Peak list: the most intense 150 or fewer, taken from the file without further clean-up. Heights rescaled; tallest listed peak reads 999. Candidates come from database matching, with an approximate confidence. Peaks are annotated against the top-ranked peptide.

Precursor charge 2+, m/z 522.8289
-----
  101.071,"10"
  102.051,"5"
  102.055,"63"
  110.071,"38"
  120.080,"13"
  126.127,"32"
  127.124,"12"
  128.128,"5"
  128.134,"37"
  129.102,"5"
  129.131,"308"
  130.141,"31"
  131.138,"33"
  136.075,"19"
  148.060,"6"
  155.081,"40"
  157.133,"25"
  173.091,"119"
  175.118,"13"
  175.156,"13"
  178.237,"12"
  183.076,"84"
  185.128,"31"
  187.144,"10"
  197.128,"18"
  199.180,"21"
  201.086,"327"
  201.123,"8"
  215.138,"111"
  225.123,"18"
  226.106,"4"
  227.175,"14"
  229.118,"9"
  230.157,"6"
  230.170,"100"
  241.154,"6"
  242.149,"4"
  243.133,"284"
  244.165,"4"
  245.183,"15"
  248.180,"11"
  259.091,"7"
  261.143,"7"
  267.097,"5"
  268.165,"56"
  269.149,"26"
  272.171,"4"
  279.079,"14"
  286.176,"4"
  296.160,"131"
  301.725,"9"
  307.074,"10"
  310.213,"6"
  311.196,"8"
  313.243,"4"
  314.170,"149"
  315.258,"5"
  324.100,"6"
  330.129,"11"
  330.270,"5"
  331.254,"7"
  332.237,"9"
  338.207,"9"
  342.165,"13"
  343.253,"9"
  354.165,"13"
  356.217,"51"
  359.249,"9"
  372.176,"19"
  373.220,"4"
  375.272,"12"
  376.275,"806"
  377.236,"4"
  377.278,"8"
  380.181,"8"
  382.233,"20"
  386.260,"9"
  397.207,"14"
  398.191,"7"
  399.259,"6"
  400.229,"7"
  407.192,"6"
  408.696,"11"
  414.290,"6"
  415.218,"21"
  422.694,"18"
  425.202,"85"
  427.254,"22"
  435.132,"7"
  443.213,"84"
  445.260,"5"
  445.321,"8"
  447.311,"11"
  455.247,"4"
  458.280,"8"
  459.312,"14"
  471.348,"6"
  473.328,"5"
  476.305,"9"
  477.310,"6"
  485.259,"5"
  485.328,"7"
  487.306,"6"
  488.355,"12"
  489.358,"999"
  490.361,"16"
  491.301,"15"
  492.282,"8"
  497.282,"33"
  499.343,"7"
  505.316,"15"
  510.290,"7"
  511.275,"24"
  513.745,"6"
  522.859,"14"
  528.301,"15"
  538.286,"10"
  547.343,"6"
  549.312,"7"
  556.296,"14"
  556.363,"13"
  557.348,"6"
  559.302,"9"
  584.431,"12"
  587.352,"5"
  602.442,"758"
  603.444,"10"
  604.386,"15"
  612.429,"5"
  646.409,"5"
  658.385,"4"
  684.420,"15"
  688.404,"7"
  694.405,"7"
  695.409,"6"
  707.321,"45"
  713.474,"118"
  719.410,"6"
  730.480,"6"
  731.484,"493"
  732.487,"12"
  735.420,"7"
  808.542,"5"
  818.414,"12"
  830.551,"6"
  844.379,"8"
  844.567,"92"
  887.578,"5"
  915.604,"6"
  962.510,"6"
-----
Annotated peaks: 376.275 y(1)+, 489.358 y(2)+, 602.442 y(3)+, 731.484 y(4)+, 844.567 y(5)+, 915.604 y(6)+, 201.086 b(2)+, 314.170 b(3)+, 443.213 b(4)+, 556.296 b(5)+, 359.249 y(1)-NH3+, 471.348 y(2)-H2O+, 584.431 y(3)-H2O+, 713.474 y(4)-H2O+, 183.076 b(2)-H2O+, 296.160 b(3)-H2O+, 425.202 b(4)-H2O+, 538.286 b(5)-H2O+, 102.055 a(1)+, 173.091 a(2)+, 286.176 a(3)+, 415.218 a(4)+, 528.301 a(5)+, 157.133 int(AL-CO), 185.128 int(AL), 199.180 int(LL-CO), 215.138 int(LE-CO), 225.123 int(LE-H2O), 227.175 int(LL), 243.133 int(LE), 338.207 int(LEL-H2O), 356.217 int(LEL), 427.254 int(ALEL), 230.170 whole tag, 126.127 tag reporter, 127.124 tag reporter, 128.128 tag reporter, 128.134 tag reporter, 129.131 tag reporter, 130.141 tag reporter, 131.138 tag reporter, 377.278 y(1)+ isotope, 490.361 y(2)+ isotope, 603.444 y(3)+ isotope, 732.487 y(4)+ isotope
Possible sequences:
1. EALELLK[TMT6plex]	0.98
Modifications: a TMT 6/10/11-plex tag on K7; Molecular formula: C45[13C]4H86N9[15N]O14; Intensity explained: 83%; Bond coverage: 6 of 6; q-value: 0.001

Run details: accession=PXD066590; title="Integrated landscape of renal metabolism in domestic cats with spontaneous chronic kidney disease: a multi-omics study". The biological material was derived from Felis catus. Experimental condition: material: kidney cortex. Cleaved with trypsin. The experiment used Orbitrap Fusion Lumos as its mass spectrometer.